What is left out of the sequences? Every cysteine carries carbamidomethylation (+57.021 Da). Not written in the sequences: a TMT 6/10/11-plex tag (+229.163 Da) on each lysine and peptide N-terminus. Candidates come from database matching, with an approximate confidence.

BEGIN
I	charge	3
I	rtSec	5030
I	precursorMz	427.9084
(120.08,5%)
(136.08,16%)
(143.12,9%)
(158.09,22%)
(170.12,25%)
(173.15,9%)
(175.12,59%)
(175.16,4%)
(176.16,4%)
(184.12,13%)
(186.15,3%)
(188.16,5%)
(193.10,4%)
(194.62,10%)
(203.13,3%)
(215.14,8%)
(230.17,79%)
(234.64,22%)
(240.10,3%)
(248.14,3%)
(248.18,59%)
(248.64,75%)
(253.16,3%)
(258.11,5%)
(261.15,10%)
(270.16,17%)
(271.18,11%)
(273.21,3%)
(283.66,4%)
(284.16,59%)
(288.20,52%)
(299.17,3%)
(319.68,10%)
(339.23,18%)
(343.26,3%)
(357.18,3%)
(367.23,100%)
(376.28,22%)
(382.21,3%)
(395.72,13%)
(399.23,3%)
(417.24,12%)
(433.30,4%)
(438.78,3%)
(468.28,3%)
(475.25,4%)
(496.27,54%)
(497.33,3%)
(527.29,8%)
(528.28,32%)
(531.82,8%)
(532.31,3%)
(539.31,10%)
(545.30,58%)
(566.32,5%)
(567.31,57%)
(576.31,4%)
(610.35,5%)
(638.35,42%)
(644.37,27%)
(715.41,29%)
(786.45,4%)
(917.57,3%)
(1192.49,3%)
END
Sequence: HEAAVQELR
P(correct): 0.99
Backbone bonds with an ion: 8 of 8
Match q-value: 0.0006
Protein match: Myosin-14 (MYH14, Q7Z406)
Species: Homo sapiens
Observed mass: 1280.703 Da
Residues the ladder does not order: none
Identified fragments: 158.09 [y(1)-NH3] | 175.12 [y(1)] | 184.12 [b(1)++] | 230.17 [tag ion] | 240.10 [internal QE-H2O] | 248.64 [b(2)++] | 258.11 [internal QE] | 271.18 [y(2)-NH3] | 284.16 [b(3)++] | 288.20 [y(2)] | 299.17 [internal AVQ] | 319.68 [b(4)++] | 339.23 [a(1)] | 357.18 [internal VQE] | 367.23 [b(1)] | 399.23 [y(3)-H2O] | 417.24 [y(3)] | 468.28 [a(2)] | 496.27 [b(2)] | 527.29 [y(4)-H2O] | 528.28 [y(4)-NH3] | 539.31 [a(3)] | 545.30 [y(4)] | 567.31 [b(3)] | 610.35 [a(4)] | 638.35 [b(4)] | 644.37 [y(5)] | 715.41 [y(6)] | 786.45 [y(7)]

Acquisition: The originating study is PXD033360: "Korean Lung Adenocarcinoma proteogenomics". Species sampled: Homo sapiens. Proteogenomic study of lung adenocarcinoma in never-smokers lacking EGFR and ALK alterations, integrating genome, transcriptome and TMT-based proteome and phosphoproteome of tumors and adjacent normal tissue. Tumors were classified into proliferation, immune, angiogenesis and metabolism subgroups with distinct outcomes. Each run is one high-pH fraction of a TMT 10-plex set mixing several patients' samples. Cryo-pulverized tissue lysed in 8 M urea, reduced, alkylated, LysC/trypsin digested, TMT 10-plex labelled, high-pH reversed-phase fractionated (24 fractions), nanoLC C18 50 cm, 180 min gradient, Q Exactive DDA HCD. The sample: material: lung tissue; clinical group: never-smoker lung adenocarcinoma without EGFR or ALK alteration; extract: tryptic peptides, high-pH reversed-phase fraction, global proteome; fraction: 14. Digestion protease: trypsin. Instrument used: Q Exactive. Fragmentation used: HCD.